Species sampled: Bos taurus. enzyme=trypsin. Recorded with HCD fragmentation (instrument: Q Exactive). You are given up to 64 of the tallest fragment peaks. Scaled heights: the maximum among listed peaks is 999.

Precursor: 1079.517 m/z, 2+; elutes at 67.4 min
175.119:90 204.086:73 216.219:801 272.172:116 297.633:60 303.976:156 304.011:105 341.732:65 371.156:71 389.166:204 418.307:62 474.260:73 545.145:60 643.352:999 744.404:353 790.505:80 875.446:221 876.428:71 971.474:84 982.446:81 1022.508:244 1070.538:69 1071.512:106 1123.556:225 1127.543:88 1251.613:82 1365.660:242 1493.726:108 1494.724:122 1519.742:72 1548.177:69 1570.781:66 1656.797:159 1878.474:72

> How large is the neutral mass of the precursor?
Taking the proton mass 1.00728 off the m/z and then multiplying by 2 gives 2157.019 Da.

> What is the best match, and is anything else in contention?
ATSEIYQNQTFMTPGSNLR
ID confidence: 99%

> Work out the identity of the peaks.
y1 175.12 | y6 643.35 | y7 744.40 | y8 875.45 | y9 1022.51 | y10 1123.56 | y11 1251.61 | y12 1365.66 | y13 1493.73 | y14 1656.80 | b4 389.17 | y15-H2O 2+ 876.43 | b4-H2O 371.16 | y13 isotope 1494.72

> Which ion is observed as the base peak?
The identity of the m/z 643.352 peak is y6: the last 6 residues (PGSNLR), charge 1+.

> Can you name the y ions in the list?
y1, y6, y7, y8, y9, y10, y11, y12, y13 and y14.

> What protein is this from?
Septin-10 (SEPTIN10, Q2KJB1), residues 424 to 442.